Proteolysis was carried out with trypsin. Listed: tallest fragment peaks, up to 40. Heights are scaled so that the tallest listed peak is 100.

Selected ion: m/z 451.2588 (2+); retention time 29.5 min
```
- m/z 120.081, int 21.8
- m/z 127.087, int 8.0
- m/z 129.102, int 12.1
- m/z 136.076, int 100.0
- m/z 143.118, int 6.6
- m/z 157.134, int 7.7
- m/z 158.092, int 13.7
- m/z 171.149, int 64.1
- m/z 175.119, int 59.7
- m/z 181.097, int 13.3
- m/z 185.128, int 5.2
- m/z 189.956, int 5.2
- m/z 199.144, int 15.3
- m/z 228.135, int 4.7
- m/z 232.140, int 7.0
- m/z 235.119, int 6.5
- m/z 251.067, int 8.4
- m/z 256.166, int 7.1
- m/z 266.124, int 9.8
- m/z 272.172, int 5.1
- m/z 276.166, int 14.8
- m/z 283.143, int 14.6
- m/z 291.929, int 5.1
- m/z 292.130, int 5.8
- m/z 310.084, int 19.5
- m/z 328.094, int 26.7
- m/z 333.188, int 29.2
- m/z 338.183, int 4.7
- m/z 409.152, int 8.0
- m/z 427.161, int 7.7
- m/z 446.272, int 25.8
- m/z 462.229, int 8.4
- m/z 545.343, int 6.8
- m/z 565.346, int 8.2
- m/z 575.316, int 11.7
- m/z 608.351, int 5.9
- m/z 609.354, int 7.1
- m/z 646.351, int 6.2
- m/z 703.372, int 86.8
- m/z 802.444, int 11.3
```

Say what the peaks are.
* 175.119 = y1
* 333.188 = y3
* 462.229 = y4
* 575.316 = y5
* 646.351 = y6
* 703.372 = y7
* 802.444 = y8
* 199.144 = b2
* 256.166 = b3
* 158.092 = y1-NH3
* 171.149 = a2
* 157.134 = internal-AL-CO
* 185.128 = internal-AL
* 228.135 = internal-VGA

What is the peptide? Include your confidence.
VVGALEASR
Reliability: high
Runners-up: none

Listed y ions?
y1, y3, y4, y5, y6, y7 and y8.

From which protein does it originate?
Uncharacterized protein (PTSG_04857, F2U9W7, Salpingoeca rosetta), residues 254 to 262.